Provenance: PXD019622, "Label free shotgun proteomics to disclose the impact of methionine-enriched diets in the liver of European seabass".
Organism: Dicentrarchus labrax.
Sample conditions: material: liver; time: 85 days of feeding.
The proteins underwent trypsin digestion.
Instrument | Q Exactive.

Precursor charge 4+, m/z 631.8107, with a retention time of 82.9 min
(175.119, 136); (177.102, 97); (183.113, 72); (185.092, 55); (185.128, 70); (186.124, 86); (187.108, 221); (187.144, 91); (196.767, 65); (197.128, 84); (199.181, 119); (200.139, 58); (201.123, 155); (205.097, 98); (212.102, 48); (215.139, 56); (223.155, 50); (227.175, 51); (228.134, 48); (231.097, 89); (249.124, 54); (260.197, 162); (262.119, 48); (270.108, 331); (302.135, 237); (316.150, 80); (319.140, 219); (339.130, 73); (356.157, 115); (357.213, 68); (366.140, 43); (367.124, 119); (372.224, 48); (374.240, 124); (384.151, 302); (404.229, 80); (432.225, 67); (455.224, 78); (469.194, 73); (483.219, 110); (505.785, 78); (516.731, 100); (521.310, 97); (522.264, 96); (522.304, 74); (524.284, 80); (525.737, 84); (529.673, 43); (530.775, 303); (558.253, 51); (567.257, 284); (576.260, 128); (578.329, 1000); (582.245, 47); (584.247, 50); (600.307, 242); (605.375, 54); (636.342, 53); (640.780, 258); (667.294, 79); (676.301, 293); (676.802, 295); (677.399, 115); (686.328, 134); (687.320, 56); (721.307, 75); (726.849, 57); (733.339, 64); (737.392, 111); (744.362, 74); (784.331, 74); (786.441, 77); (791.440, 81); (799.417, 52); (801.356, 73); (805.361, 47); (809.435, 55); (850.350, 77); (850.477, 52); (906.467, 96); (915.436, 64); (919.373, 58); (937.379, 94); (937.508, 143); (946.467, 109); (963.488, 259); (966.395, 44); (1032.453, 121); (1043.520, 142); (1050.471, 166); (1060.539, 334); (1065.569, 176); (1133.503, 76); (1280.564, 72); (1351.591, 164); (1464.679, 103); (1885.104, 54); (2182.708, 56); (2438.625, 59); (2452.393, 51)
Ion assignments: y2 at 260.197 | y3 at 374.240 | y4 at 521.310 | y5 at 578.329 | y6 at 677.399 | y7 at 791.440 | y8 at 906.467 | y9 at 963.488 | y10 at 1060.539 | y10++ at 530.775 | b2 at 187.108 | b3 at 316.150 | b5 at 584.247 | b6 at 721.307 | b7 at 850.350 | b8 at 937.379 | b8++ at 469.194 | b9 at 1050.471 | b9++ at 525.737 | b10++ at 576.260 | b11 at 1280.564 | b11++ at 640.780 | b12 at 1351.591 | b12++ at 676.301 | b13 at 1464.679 | y3-NH3 at 357.213 | y9-NH3 at 946.467 | y10-NH3 at 1043.520 | y10-NH3++ at 522.264 | b8-H2O at 919.373 | b9-H2O at 1032.453 | b9-H2O++ at 516.731 | b10-H2O at 1133.503 | b10-H2O++ at 567.257 | b12-H2O++ at 667.294 | int GF-CO at 177.102 | int SL-H2O at 183.113 | int AL at 185.128 | int LT-CO at 187.144 | int LT-H2O at 197.128 | int NI-CO at 200.139 | int SL at 201.123 | int GF at 205.097 | int LT at 215.139 | int NI at 228.134 | int TE at 231.097 | int FN at 262.119 | int PGD at 270.108 | int TEA at 302.135 | int GFN at 319.140 | int PGDN at 384.151 | int GFNI at 432.225 | int PGDNV at 483.219 | b12++ isotope at 676.802
Putative peptide: SVEMHHESLTEALPGDNVGFNIK
Estimated confidence: high, 99%
Formula: C109H170N30O37S | Calculated monoisotopic mass: 2523.2064 Da | Precursor error: +2.9 ppm | Matched intensity: 70% | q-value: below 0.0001 | Protein match: Tr-type G domain-containing protein (LOC127358272, A0A8C4FBU1) | Protein's organism: Dicentrarchus labrax